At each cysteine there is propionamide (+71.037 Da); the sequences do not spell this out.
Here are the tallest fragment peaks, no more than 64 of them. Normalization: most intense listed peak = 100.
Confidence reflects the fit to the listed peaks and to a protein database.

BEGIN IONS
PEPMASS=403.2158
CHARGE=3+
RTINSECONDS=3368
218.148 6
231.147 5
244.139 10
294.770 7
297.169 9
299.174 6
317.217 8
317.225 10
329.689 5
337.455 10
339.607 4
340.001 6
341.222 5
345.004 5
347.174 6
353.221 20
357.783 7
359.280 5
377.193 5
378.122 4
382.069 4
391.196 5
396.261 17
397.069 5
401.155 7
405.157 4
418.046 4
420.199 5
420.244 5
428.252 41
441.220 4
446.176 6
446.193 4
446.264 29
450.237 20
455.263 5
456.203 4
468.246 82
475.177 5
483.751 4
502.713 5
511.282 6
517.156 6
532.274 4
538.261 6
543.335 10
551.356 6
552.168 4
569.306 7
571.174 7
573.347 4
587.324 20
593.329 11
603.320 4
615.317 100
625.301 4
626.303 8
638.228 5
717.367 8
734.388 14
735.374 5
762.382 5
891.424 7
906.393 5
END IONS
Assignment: (-18.01)-EIKDFFEVAK
Match confidence: 70%
Competing matches: another sequence or form (confidence 30%)
Precursor neutral mass: 1206.626 Da
Fragment matches: 218.148 y2 +AK | 317.217 y3 +V | 446.264 y4 +E | 593.329 y5 +F | 297.169 y5++ | 353.221 b3 +(-18.01)-EIK | 468.246 b4 +D | 615.317 b5 +F | 762.382 b6 +F | 891.424 b7 +E | 428.252 y4-H2O | 483.751 y8-NH3++ | 450.237 b4-H2O | 587.324 a5 | 734.388 a6 | 391.196 internal KDF

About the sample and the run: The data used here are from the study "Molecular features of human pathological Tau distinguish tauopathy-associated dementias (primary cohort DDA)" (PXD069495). The sample was obtained from Homo sapiens. Sample conditions: material: cerebral cortex; clinical group: Alzheimer disease; extract: sarkosyl-insoluble fraction. Proteolytic enzyme: trypsin. The instrument in this experiment was timsTOF Pro.